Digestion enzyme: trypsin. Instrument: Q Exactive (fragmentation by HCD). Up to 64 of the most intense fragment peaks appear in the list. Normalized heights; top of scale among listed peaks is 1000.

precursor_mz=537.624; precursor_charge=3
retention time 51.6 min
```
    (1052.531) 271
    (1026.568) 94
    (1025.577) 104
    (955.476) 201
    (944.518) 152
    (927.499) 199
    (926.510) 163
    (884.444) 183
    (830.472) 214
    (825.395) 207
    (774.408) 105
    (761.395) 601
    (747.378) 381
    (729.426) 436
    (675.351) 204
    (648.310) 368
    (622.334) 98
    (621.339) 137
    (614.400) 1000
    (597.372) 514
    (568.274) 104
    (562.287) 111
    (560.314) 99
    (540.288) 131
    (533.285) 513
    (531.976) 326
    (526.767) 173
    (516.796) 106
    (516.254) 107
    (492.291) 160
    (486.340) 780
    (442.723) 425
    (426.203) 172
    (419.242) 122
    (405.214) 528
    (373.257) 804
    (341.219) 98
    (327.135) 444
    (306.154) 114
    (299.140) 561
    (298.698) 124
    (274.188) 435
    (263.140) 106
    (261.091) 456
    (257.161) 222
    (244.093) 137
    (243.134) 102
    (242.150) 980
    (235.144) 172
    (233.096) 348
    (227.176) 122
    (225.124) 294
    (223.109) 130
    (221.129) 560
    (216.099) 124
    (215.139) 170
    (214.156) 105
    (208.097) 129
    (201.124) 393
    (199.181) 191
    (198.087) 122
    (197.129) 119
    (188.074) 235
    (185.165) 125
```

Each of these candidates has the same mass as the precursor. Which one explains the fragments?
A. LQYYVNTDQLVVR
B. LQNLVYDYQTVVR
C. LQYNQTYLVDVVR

Answer: A, LQYYVNTDQLVVR. Matching the b and y ions to the spectrum gives 10 for A, 3 for B and 4 for C.

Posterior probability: 0.99
Assigned peaks: 274.188 = y2, 373.257 = y3, 486.340 = y4, 614.400 = y5, 729.426 = y6, 830.472 = y7, 944.518 = y8, 242.150 = b2, 405.214 = b3, 568.274 = b4, 257.161 = y2-NH3, 597.372 = y5-NH3, 926.510 = y8-H2O, 927.499 = y8-NH3, 1025.577 = y9-H2O, 1026.568 = y9-NH3, 225.124 = b2-NH3, 214.156 = a2, 198.087 = int. NT-H2O, 216.099 = int. NT, 235.144 = int. YV-CO, 244.093 = int. DQ, 263.140 = int. YV, 299.140 = int. YY-CO, 327.135 = int. YY, 341.219 = int. QLV, 426.203 = int. YYV